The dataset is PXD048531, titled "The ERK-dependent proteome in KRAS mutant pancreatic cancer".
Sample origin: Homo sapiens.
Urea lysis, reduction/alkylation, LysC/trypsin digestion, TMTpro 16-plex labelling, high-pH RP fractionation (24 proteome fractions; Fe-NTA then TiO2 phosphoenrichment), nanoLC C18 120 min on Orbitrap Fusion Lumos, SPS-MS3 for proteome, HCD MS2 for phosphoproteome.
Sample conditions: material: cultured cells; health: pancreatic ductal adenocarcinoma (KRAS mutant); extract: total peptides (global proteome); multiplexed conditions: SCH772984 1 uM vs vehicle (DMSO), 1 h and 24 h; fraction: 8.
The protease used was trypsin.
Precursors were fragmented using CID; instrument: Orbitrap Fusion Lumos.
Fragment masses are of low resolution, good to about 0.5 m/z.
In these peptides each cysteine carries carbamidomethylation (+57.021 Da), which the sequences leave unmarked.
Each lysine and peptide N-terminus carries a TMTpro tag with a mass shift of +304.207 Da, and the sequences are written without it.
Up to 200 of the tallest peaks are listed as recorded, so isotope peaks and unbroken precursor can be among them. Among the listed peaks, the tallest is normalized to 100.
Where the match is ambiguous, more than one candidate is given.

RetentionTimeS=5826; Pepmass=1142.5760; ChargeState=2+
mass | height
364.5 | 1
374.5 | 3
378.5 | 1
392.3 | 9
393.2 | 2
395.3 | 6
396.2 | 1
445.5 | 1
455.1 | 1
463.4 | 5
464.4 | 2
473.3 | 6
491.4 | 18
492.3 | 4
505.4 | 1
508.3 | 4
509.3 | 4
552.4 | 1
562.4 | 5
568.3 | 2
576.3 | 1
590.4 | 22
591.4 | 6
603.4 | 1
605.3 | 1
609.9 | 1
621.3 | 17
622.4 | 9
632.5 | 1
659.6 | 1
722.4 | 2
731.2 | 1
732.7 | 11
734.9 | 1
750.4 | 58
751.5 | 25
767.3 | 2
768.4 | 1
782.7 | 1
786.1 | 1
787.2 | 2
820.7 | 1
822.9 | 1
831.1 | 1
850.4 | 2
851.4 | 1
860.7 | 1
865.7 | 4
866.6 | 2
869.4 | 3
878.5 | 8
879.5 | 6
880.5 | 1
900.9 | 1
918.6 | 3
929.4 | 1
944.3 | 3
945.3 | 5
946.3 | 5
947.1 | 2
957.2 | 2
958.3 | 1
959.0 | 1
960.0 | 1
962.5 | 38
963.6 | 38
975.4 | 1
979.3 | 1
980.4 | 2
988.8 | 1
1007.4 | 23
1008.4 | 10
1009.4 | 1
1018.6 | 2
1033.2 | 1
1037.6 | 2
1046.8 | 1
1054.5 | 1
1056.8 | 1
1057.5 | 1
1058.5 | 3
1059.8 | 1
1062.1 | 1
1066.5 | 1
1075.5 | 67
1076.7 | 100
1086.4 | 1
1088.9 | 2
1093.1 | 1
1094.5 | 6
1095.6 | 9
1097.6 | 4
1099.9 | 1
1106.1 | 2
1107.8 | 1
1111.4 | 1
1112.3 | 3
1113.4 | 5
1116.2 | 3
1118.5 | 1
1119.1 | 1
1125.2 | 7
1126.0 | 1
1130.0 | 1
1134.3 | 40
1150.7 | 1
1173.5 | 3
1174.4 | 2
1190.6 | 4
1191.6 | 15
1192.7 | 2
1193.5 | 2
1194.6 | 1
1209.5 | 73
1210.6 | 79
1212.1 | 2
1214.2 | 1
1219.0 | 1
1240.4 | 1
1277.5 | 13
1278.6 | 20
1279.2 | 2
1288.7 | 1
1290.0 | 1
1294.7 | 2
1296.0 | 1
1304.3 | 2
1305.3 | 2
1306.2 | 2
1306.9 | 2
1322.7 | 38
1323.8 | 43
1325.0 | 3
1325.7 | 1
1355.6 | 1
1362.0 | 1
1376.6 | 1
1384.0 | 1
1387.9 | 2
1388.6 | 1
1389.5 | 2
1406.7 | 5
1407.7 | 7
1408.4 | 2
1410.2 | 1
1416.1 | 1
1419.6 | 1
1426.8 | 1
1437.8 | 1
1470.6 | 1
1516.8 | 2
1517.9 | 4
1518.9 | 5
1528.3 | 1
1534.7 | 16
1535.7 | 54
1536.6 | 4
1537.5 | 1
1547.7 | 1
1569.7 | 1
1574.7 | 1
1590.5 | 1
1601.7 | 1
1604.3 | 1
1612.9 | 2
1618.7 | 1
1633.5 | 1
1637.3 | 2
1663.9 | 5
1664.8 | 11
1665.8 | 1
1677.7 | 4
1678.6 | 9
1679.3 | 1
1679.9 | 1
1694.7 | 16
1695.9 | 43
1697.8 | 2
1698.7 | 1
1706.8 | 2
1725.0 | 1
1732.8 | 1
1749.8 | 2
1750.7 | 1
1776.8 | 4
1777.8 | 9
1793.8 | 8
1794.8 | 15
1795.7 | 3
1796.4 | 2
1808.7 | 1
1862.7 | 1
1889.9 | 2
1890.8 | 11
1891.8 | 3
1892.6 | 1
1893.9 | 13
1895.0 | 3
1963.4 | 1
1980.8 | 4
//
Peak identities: b1 392.3, b1 isotope 393.2, y3 395.3, y3 isotope 396.2, a2 463.4, b2-H2O 473.3, b2 491.4, b2 isotope 492.3, y4 508.3, a3 562.4, b3 590.4, b3 isotope 591.4, y5 621.3, y5 isotope 622.4, a4 722.4, y6 or b4 750.4, a5 850.4, b5 878.5, y8 962.5, b6 1007.4, b6 isotope 1008.4, y9-NH3 1058.5, y9 1075.5, b7 1094.5, y10-NH3 1173.5, y10-NH3 isotope 1174.4, y10 1190.6, b8-H2O 1191.6, b8-H2O isotope 1192.7, b8 1209.5, y11 1277.5, a9 1294.7, b9 1322.7, y12 1406.7, y13 or b11 1534.7, y14-NH3 1677.7, y14 1694.7, y15 1793.8, b14 1889.9
Leading candidate: SVVCQESDLPDELLYGR
Certainty: 99%
Chemical formula: C92[13C]7H159N23[15N]2O34S; Calculated monoisotopic mass: 2283.1378 Da; Mass error: -0.1 ppm; Explained intensity: 41%; Cleavages seen: 11 of 16; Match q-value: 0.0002; Species: Homo sapiens; Measured neutral mass: 2283.137 Da; Stretches of unproven order: C4-Q5, P10-E12, Y15-R17